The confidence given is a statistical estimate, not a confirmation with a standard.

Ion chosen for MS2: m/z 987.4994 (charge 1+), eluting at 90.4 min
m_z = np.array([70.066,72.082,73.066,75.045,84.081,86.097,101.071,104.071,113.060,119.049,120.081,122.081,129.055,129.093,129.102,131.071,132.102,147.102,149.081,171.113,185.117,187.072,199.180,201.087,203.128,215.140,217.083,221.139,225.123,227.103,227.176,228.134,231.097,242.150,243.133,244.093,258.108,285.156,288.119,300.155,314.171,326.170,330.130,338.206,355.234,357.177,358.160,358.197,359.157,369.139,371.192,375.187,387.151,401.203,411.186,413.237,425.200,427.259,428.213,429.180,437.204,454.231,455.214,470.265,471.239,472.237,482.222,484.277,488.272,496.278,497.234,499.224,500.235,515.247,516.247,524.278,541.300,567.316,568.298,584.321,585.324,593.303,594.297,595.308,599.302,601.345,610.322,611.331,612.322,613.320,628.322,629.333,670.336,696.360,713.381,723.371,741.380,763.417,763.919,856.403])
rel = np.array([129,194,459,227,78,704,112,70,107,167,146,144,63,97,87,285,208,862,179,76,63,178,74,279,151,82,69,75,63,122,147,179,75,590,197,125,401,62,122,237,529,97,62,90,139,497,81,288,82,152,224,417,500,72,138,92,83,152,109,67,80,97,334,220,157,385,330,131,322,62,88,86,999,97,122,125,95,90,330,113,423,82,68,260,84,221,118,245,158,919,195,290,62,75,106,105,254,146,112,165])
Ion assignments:
86.097 immonium L/I
101.071 immonium Q
132.102 y1
187.072 b2
258.108 b3
314.171 internal-AEL
330.130 internal-EAE
355.234 internal-LLQ
357.177 y3-H2O
359.157 a4
369.139 b4-H2O
375.187 y3
387.151 b4
470.265 y4-H2O
472.237 a5
482.222 b5-H2O
484.277 internal-ELLQ
488.272 y4
500.235 b5
585.324 a6
595.308 b6-H2O
613.320 b6
713.381 a7
723.371 b7-H2O
741.380 b7
856.403 b8
Leading candidate: GEAELLQDL
Posterior probability: 98%
Formula: C42H70N10O17; Calculated mass: 986.4920 Da; Precursor mass error: +0.1 ppm; Protein's organism: Homo sapiens

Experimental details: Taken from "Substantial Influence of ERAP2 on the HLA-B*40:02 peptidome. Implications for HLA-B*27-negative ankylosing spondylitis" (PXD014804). The sample was taken from Homo sapiens. The study asks how the aminopeptidase ERAP2 shapes the peptide repertoire presented by HLA-B*40:02, an MHC class I allele linked to ankylosing spondylitis. HLA-B*40:02-bound peptides from wild-type and CRISPR ERAP2-knockout C1R-B*40:02 transfectant cells were compared by label-free quantitative LC-MS/MS, with three independent preparations per cell line. Sample conditions: strain: HMy2.C1R transfected with HLA-B*40:02; material: B lymphoblastoid cells; extract: HLA class I-bound peptides (W6/32 immunoaffinity, acid elution). These peptides were analyzed without prior protease digestion. Instrument used: Q Exactive. Fragmentation used: HCD.